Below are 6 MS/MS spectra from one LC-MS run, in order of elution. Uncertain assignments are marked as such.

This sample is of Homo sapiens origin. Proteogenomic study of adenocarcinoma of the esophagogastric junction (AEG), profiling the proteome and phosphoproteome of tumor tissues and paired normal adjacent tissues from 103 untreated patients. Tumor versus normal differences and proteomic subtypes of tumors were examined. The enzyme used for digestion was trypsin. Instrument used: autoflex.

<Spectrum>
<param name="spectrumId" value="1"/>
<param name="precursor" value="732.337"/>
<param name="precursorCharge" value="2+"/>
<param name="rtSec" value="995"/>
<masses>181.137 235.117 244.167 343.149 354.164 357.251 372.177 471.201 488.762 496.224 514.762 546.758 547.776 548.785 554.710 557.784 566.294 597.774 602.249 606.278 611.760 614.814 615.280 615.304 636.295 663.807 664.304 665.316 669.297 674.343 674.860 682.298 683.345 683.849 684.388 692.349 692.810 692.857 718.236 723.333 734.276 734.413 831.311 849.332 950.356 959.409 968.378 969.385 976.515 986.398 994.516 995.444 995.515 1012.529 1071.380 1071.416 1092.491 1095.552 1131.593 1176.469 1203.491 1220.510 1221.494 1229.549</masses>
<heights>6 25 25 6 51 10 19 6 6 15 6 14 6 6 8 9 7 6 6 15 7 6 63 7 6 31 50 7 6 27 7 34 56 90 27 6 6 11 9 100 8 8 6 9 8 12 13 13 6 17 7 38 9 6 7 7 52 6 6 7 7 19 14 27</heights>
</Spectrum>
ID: HPHPGSS[+79.9663]PETLPK
ID confidence: favoured
Could also be: HPHPGS[+79.9663]SPETLPK (outside chance)
Labelled peaks under the best match:
m/z 244.167: y2
m/z 357.251: y3
m/z 684.388: y6
m/z 995.444: y9
m/z 1092.491: y10
m/z 546.758: y10++
m/z 1229.549: y11
m/z 615.280: y11++
m/z 663.807: y12++
m/z 235.117: b2
m/z 372.177: b3
m/z 1220.510: b11
m/z 994.516: y10-H3PO4
m/z 1131.593: y11-H3PO4
m/z 566.294: y11-H3PO4++
m/z 606.278: y11-H2O++
m/z 614.814: y12-H3PO4++
m/z 354.164: b3-H2O
m/z 682.298: b7-H3PO4
m/z 683.345: p-H3PO4++
m/z 723.333: p-H2O++
m/z 664.304: y12++ M+1
m/z 683.849: p-H3PO4++ M+1

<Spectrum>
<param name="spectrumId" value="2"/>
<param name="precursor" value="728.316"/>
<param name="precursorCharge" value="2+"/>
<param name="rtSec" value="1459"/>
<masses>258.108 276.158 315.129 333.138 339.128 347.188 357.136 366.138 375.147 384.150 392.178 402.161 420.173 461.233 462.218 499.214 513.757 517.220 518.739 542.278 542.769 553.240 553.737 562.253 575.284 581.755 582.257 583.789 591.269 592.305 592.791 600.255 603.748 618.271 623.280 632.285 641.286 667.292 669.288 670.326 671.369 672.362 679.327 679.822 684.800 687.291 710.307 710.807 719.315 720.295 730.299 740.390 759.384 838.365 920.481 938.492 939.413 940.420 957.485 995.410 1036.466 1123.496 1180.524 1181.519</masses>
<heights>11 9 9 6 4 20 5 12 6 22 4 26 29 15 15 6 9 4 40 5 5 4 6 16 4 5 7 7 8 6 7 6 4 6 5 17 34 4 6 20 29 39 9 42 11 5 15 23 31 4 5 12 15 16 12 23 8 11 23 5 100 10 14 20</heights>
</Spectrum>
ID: SSTGSPTS[+79.9663]PLNAEK
ID confidence: secure
Could also be: none
Modifications: phosphorylation on S8 | Formula: C56H95N16O27P
Labelled peaks:
m/z 276.158: y2
m/z 347.188: y3
m/z 461.233: y4
m/z 671.369: y6
m/z 838.365: y7
m/z 939.413: y8
m/z 1036.466: y9
m/z 518.739: y9++
m/z 1123.496: y10
m/z 562.253: y10++
m/z 1180.524: y11
m/z 641.286: y12++
m/z 684.800: y13++
m/z 333.138: b4
m/z 420.173: b5
m/z 517.220: b6
m/z 618.271: b7
m/z 995.410: b10
m/z 740.390: y7-H3PO4
m/z 938.492: y9-H3PO4
m/z 553.737: y10-NH3++
m/z 581.755: y11-H2O++
m/z 592.305: y12-H3PO4++
m/z 632.285: y12-H2O++
m/z 258.108: b3-H2O
m/z 315.129: b4-H2O
m/z 402.161: b5-H2O
m/z 499.214: b6-H2O
m/z 600.255: b7-H2O
m/z 687.291: b8-H3PO4
m/z 392.178: a5
m/z 679.327: p-H3PO4++
m/z 719.315: p-H2O++
m/z 1181.519: y11 M+1

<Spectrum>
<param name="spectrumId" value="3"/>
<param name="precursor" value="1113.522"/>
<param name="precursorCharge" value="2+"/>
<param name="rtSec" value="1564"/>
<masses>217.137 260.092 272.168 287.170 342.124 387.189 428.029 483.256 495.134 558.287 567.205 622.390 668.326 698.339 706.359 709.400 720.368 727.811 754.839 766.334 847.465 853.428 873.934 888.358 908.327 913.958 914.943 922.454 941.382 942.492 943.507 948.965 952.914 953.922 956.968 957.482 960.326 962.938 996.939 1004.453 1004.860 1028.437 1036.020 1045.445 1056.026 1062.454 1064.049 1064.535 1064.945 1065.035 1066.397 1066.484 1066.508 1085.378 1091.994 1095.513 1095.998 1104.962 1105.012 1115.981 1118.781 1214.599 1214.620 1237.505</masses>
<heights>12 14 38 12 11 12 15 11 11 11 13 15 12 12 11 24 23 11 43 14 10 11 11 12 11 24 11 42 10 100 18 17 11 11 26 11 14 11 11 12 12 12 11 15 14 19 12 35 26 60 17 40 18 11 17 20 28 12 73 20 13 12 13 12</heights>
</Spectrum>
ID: SKSPASTSS[+79.9663]VNGTPGSQLSTPR
ID confidence: outside chance
Could also be: SKSPASTS[+79.9663]SVNGTPGSQLSTPR (outside chance); SKS[+79.9663]PASTSSVNGTPGSQLSTPR (outside chance); S[+79.9663]KSPASTSSVNGTPGSQLSTPR (outside chance)
Labelled peaks under the best match:
m/z 272.168: y2
m/z 942.492: y9
m/z 1214.620: y12
m/z 558.287: b6
m/z 953.922: y19-NH3++
m/z 956.968: y20-H3PO4++
m/z 996.939: y20-H2O++
m/z 1064.535: p-H3PO4++
m/z 1105.012: p-NH3++
m/z 483.256: PGSQL internal
m/z 1065.035: p-H3PO4++ M+1

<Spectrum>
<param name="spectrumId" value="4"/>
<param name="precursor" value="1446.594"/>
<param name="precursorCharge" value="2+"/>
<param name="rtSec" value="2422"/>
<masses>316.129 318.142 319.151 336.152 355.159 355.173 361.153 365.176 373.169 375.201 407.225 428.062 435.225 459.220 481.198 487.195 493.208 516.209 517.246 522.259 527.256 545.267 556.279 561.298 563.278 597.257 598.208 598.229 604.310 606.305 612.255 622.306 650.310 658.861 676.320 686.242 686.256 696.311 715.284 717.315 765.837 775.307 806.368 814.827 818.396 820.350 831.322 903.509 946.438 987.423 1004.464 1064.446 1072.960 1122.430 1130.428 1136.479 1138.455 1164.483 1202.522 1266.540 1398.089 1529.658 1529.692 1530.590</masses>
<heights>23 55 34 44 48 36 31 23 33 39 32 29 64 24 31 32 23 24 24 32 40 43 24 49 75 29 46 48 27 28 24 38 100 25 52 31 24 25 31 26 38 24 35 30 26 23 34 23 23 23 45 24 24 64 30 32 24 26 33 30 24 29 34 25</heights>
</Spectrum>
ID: STFVQSPADAC[+57.0215]TPPDTSSAS[+79.9663]EDEGSLR
ID confidence: uncertain
Could also be: STFVQSPADAC[+57.0215]TPPDTSS[+79.9663]ASEDEGSLR (outside chance); STFVQSPADAC[+57.0215]TPPDTS[+79.9663]SASEDEGSLR (outside chance)
Labelled peaks under the best match:
m/z 561.298: y5
m/z 676.320: y6
m/z 1130.428: y10
m/z 1530.590: y14
m/z 336.152: b3
m/z 435.225: b4
m/z 563.278: b5
m/z 650.310: b6
m/z 818.396: b8
m/z 1004.464: b10
m/z 1164.483: b11
m/z 1529.658: y15-H3PO4
m/z 1072.960: y21-H3PO4++
m/z 318.142: b3-H2O
m/z 545.267: b5-H2O
m/z 987.423: b10-NH3
m/z 407.225: a4
m/z 355.159: PADA internal
m/z 375.201: FVQ internal

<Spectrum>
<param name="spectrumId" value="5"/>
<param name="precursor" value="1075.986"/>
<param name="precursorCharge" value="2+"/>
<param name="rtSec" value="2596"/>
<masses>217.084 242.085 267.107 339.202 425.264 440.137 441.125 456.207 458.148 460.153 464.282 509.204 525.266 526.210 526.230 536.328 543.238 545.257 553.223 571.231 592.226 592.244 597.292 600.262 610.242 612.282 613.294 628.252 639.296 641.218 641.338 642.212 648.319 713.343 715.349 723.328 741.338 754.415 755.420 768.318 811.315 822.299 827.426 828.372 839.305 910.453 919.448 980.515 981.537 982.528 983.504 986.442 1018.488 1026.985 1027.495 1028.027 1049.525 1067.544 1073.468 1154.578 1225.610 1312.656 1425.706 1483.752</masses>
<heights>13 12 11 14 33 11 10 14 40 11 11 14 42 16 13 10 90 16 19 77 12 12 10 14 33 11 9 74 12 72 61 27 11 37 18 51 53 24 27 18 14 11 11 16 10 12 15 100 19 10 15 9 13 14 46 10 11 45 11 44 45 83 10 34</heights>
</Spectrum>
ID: S[+79.9663]EDSGIGLSASSPELSEHLR
ID confidence: favoured
Could also be: SEDS[+79.9663]GIGLSASSPELSEHLR (outside chance)
Labelled peaks under the best match:
m/z 425.264: y3
m/z 641.338: y5
m/z 754.415: y6
m/z 980.515: y8
m/z 1067.544: y9
m/z 1154.578: y10
m/z 1225.610: y11
m/z 1312.656: y12
m/z 1425.706: y13
m/z 839.305: b8
m/z 1049.525: y9-H2O
m/z 648.319: y12-NH3++
m/z 919.448: y18-NH3++
m/z 458.148: b5-H3PO4
m/z 571.231: b6-H3PO4
m/z 628.252: b7-H3PO4
m/z 741.338: b8-H3PO4
m/z 828.372: b9-H3PO4
m/z 986.442: b11-H3PO4
m/z 1073.468: b12-H3PO4
m/z 1026.985: p-H3PO4++
m/z 267.107: EH internal

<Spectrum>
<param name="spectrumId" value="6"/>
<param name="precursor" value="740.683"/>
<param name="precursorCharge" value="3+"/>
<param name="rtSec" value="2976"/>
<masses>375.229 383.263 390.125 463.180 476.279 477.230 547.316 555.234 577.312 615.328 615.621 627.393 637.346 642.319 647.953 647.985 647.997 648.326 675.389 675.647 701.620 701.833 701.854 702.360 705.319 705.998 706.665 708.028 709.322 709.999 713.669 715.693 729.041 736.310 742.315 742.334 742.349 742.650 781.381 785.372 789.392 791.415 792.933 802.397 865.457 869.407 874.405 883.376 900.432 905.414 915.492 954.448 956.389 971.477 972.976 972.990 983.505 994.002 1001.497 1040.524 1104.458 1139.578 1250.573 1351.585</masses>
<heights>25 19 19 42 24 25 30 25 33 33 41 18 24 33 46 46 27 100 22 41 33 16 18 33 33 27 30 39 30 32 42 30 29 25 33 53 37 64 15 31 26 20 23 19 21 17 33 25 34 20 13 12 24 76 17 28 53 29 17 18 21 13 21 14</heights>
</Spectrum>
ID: YDPSLKPLSVS[+79.9663]YDQATSLR
ID confidence: uncertain
Could also be: YDPSLKPLS[+79.9663]VSYDQATSLR (outside chance); YDPSLKPLSVSY[+79.9663]DQATSLR (outside chance); YDPS[+79.9663]LKPLSVSYDQATSLR (outside chance)
Labelled peaks under the best match:
m/z 375.229: y3
m/z 476.279: y4
m/z 547.316: y5
m/z 675.389: y6
m/z 477.230: y8++
m/z 971.477: y17++
m/z 647.985: y17+++
m/z 463.180: b4
m/z 983.505: b9-H2O
m/z 1250.573: b11-NH3
m/z 708.028: p-H3PO4+++